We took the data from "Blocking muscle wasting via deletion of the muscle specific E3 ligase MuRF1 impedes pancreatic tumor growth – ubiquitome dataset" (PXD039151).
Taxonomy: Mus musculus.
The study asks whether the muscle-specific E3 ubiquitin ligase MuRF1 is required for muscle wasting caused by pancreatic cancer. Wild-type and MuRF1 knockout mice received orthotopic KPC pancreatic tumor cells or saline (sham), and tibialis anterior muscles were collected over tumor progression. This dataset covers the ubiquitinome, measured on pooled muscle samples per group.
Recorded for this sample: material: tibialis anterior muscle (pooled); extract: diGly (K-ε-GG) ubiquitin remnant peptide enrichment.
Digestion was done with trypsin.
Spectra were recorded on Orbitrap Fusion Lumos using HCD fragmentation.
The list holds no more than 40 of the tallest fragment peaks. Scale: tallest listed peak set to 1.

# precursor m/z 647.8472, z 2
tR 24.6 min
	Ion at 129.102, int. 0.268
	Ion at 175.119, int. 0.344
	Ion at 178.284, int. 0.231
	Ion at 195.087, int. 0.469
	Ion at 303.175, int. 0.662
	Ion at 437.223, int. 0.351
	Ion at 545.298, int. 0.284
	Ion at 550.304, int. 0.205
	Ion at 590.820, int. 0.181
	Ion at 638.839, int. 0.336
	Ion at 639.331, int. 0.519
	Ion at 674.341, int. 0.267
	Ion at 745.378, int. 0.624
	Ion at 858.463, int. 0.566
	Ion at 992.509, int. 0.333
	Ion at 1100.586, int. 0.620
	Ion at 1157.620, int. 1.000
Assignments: 175.119 [y1]; 195.087 [b2]; 303.175 [y2]; 437.223 [b3]; 545.298 [y4]; 550.304 [b4]; 638.839 [parent-H2O^2]; 639.331 [parent-NH3^2]; 674.341 [y5]; 745.378 [y6]; 858.463 [y7]; 992.509 [b8]; 1100.586 [y8]; 1157.620 [y9]
Likeliest peptide: HGK(gg)LAELEQR
Confidence: high
Alternatives: none
PTMs: a diglycine remnant of ubiquitin on K3 | Mass error: +0.7 ppm | Backbone bonds with an ion: 8 of 9 | Protein: Vesicle-associated membrane protein 5 (Vamp5, Q9Z2P8) | Residues: 31-40 | Species: Mus musculus